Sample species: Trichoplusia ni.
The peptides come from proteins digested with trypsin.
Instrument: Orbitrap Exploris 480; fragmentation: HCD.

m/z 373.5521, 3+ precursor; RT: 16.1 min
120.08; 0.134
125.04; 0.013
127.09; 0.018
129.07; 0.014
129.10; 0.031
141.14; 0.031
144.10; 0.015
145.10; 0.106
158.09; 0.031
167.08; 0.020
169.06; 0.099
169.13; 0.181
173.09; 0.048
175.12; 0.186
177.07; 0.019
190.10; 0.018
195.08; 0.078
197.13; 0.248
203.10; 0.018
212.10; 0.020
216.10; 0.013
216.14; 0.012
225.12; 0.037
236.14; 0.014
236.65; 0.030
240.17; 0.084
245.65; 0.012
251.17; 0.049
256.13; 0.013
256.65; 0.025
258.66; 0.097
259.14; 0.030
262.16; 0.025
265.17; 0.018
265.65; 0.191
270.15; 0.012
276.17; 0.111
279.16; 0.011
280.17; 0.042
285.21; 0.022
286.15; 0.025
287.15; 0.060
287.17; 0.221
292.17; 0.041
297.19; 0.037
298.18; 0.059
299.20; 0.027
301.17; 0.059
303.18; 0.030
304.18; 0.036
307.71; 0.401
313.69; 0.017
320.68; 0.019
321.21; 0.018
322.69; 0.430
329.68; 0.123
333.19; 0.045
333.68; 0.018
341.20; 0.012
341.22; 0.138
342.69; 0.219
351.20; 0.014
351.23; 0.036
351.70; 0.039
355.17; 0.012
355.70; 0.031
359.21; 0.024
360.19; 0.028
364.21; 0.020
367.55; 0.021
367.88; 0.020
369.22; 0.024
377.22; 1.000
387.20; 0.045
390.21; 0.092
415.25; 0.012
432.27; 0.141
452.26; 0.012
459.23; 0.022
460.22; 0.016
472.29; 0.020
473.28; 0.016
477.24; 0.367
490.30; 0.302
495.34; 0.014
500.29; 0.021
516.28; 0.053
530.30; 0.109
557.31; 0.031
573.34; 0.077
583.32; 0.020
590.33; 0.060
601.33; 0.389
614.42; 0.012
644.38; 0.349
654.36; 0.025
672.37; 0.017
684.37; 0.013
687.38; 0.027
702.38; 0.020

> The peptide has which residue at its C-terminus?
Residue: arginine (R).

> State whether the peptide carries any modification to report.
No modifications to list.

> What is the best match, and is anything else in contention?
FRKPLSSQR
ID confidence: 99%

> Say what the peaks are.
imm(F) 120.08; y(1)-NH3 158.09; y(1) 175.12; b(4)²⁺ 265.17; y(2)-NH3 286.15; b(2)-NH3 287.15; y(2) 303.18; b(2) 304.18; p-H2O³⁺ 367.55; p-NH3³⁺ 367.88; y(3) 390.21; b(3)-NH3 415.25; b(3) 432.27; y(4)-H2O 459.23; y(4)-NH3 460.22; y(4) 477.24; y(5) 590.33; y(6) 687.38

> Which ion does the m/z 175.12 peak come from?
m/z 175.12 = y(1); the last residue (R), charge 1+.

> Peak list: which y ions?
y1, y2, y3, y4, y5 and y6.